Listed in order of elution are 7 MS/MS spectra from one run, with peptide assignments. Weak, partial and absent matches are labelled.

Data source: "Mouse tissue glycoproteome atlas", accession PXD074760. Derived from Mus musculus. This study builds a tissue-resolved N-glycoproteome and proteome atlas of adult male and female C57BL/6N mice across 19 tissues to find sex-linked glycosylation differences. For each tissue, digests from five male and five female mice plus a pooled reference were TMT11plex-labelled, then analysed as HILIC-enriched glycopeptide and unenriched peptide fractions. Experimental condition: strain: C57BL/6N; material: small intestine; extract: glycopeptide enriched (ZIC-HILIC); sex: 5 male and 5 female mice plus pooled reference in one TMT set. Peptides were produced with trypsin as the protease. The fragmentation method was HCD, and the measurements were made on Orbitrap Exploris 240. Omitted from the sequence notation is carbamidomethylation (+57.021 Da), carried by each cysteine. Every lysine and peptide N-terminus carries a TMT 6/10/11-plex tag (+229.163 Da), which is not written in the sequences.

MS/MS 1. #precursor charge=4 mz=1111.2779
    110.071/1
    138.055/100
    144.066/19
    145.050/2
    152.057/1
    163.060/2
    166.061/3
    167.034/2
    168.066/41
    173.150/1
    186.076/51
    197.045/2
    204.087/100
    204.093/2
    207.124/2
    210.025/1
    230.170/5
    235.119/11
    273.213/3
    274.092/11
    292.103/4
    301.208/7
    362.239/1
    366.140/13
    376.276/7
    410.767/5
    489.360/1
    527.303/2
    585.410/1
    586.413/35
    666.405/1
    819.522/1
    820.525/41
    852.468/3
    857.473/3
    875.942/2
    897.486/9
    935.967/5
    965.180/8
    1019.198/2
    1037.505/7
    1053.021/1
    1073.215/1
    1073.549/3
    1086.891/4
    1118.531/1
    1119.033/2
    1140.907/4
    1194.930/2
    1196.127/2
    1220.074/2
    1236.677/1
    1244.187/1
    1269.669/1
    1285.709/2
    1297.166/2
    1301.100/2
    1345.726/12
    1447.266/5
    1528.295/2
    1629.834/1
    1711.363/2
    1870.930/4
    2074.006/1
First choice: APEPVEIREN[Glycan:HexNAc5Hex4NeuAc1]STDPHPIK
Reliability: probable, 90%
Error: +5.7 ppm
Bond coverage: 8 of 17
Observed mass: 4441.082 Da
Order taken from the database: P2-E3, P4-E6, I7-D13
Assignments:
    110.071/1 <immonium H>
    138.055/100 <HexNAc fragment oxonium>
    144.066/19 <HexNAc fragment oxonium>
    145.050/2 <none>
    152.057/1 <none>
    163.060/2 <none>
    166.061/3 <none>
    167.034/2 <none>
    168.066/41 <HexNAc-2H2O oxonium>
    173.150/1 <none>
    186.076/51 <HexNAc-H2O oxonium>
    197.045/2 <none>
    204.087/100 <HexNAc oxonium>
    204.093/2 <none>
    207.124/2 <internal PH-CO>
    210.025/1 <none>
    230.170/5 <cleaved tag>
    235.119/11 <internal PH>
    273.213/3 <a1>
    274.092/11 <NeuAc-H2O oxonium>
    292.103/4 <NeuAc oxonium>
    301.208/7 <b1>
    362.239/1 <y4++>
    366.140/13 <HexHexNAc oxonium>
    376.276/7 <y1>
    410.767/5 <y5++>
    489.360/1 <y2>
    527.303/2 <b3>
    585.410/1 <none>
    586.413/35 <y3>
    666.405/1 <none>
    819.522/1 <none>
    820.525/41 <y5>
    852.468/3 <b6>
    857.473/3 <none>
    875.942/2 <none>
    897.486/9 <Y1+++>
    935.967/5 <none>
    965.180/8 <Y2+++>
    1019.198/2 <Y3+++>
    1037.505/7 <none>
    1053.021/1 <none>
    1073.215/1 <Y4+++>
    1073.549/3 <Y4+++ isotope>
    1086.891/4 <none>
    1118.531/1 <none>
    1119.033/2 <none>
    1140.907/4 <none>
    1194.930/2 <none>
    1196.127/2 <none>
    1220.074/2 <none>
    1236.677/1 <none>
    1244.187/1 <Y0++>
    1269.669/1 <none>
    1285.709/2 <none>
    1297.166/2 <none>
    1301.100/2 <none>
    1345.726/12 <Y1++>
    1447.266/5 <Y2++>
    1528.295/2 <Y3++>
    1629.834/1 <none>
    1711.363/2 <none>
    1870.930/4 <none>
    2074.006/1 <none>

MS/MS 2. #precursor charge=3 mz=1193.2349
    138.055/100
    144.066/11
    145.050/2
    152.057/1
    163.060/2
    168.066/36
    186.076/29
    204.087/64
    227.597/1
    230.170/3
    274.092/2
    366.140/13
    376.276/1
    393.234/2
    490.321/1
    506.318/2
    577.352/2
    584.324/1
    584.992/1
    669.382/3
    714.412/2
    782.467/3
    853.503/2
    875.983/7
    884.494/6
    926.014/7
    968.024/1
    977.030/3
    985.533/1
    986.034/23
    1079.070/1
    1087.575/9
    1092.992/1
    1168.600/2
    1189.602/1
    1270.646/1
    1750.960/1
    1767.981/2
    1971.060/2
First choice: YLYLASNHSNK carrying about 1810 Da of N-glycan of unsettled composition
Reliability: probable, 90%
Observed mass: 3576.683 Da
Assignments:
    138.055/100 <HexNAc fragment oxonium>
    144.066/11 <HexNAc fragment oxonium>
    145.050/2 <none>
    152.057/1 <none>
    163.060/2 <none>
    168.066/36 <HexNAc-2H2O oxonium>
    186.076/29 <HexNAc-H2O oxonium>
    204.087/64 <HexNAc oxonium>
    227.597/1 <none>
    230.170/3 <cleaved tag>
    274.092/2 <none>
    366.140/13 <HexHexNAc oxonium>
    376.276/1 <y1>
    393.234/2 <b1>
    490.321/1 <y2>
    506.318/2 <b2>
    577.352/2 <y3>
    584.324/1 <none>
    584.992/1 <none>
    669.382/3 <b3>
    714.412/2 <y4>
    782.467/3 <b4>
    853.503/2 <b5>
    875.983/7 <none>
    884.494/6 <Y0++>
    926.014/7 <none>
    968.024/1 <none>
    977.030/3 <none>
    985.533/1 <none>
    986.034/23 <Y1++>
    1079.070/1 <none>
    1087.575/9 <Y2++>
    1092.992/1 <none>
    1168.600/2 <Y3++>
    1189.602/1 <none>
    1270.646/1 <none>
    1750.960/1 <none>
    1767.981/2 <Y0>
    1971.060/2 <Y1>

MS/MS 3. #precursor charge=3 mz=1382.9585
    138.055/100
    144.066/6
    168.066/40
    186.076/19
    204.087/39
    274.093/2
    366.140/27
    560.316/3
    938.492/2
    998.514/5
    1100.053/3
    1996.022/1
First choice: unidentified
Observed mass: 4145.854 Da

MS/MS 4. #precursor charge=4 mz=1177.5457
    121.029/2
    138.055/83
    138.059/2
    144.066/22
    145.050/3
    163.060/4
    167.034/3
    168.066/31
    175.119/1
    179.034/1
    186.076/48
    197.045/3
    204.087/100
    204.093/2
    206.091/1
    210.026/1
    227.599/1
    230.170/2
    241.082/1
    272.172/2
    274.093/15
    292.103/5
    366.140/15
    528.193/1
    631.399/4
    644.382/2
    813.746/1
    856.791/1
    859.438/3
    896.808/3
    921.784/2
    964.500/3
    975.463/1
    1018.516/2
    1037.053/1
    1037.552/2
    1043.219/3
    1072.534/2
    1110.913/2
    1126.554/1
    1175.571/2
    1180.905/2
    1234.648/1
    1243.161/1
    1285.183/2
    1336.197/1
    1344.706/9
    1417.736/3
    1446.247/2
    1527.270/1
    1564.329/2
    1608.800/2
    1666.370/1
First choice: no confident match
Observed mass: 4706.154 Da

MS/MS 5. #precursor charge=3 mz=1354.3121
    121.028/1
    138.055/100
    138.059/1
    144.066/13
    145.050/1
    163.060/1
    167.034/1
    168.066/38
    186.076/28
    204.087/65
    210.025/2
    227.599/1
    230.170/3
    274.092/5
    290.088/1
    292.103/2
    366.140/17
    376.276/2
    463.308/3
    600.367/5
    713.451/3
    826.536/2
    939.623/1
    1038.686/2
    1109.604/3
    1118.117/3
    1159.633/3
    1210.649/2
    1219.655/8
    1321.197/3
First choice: FTCNQTTDVIIIHSK, glycosylated (about 1826 Da of glycan, composition uncertain)
Reliability: probable, 90%
Observed mass: 4059.914 Da
Assignments:
    121.028/1 <none>
    138.055/100 <HexNAc fragment oxonium>
    138.059/1 <none>
    144.066/13 <HexNAc fragment oxonium>
    145.050/1 <none>
    163.060/1 <none>
    167.034/1 <none>
    168.066/38 <HexNAc-2H2O oxonium>
    186.076/28 <HexNAc-H2O oxonium>
    204.087/65 <HexNAc oxonium>
    210.025/2 <none>
    227.599/1 <none>
    230.170/3 <cleaved tag>
    274.092/5 <none>
    290.088/1 <none>
    292.103/2 <none>
    366.140/17 <HexHexNAc oxonium>
    376.276/2 <y1>
    463.308/3 <y2>
    600.367/5 <y3>
    713.451/3 <y4>
    826.536/2 <y5>
    939.623/1 <y6>
    1038.686/2 <y7>
    1109.604/3 <none>
    1118.117/3 <Y0++>
    1159.633/3 <none>
    1210.649/2 <none>
    1219.655/8 <Y1++>
    1321.197/3 <Y2++>

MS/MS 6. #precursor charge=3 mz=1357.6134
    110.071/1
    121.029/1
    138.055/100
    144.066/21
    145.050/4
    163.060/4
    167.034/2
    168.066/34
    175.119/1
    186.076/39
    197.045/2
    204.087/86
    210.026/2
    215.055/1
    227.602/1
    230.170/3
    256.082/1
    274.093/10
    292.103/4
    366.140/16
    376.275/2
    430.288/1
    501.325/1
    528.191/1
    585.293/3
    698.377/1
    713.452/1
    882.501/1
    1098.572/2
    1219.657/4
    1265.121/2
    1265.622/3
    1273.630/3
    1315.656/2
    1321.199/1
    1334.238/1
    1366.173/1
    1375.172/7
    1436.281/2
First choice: TVANLSGCEATDSEALIHCLR carrying about 1525 Da of N-glycan of unsettled composition
Reliability: probable, 90%
Observed mass: 4069.818 Da
Assignments:
    110.071/1 <immonium H>
    121.029/1 <none>
    138.055/100 <HexNAc fragment oxonium>
    144.066/21 <HexNAc fragment oxonium>
    145.050/4 <none>
    163.060/4 <none>
    167.034/2 <none>
    168.066/34 <HexNAc-2H2O oxonium>
    175.119/1 <y1>
    186.076/39 <HexNAc-H2O oxonium>
    197.045/2 <none>
    204.087/86 <HexNAc oxonium>
    210.026/2 <none>
    215.055/1 <none>
    227.602/1 <none>
    230.170/3 <cleaved tag>
    256.082/1 <none>
    274.093/10 <none>
    292.103/4 <none>
    366.140/16 <HexHexNAc oxonium>
    376.275/2 <none>
    430.288/1 <b2>
    501.325/1 <b3>
    528.191/1 <Hex2HexNAc oxonium>
    585.293/3 <y4>
    698.377/1 <y5>
    713.452/1 <none>
    882.501/1 <y7>
    1098.572/2 <y9>
    1219.657/4 <none>
    1265.121/2 <none>
    1265.622/3 <none>
    1273.630/3 <Y0++>
    1315.656/2 <b11-H2O>
    1321.199/1 <none>
    1334.238/1 <none>
    1366.173/1 <none>
    1375.172/7 <Y1++>
    1436.281/2 <none>

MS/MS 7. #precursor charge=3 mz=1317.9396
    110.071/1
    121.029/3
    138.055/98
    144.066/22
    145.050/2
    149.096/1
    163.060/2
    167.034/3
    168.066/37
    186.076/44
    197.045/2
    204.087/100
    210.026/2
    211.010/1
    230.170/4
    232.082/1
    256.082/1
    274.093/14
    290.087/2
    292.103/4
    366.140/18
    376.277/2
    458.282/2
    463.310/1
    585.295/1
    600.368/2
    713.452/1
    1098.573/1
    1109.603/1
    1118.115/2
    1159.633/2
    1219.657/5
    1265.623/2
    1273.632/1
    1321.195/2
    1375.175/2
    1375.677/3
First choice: unknown
Observed mass: 3950.797 Da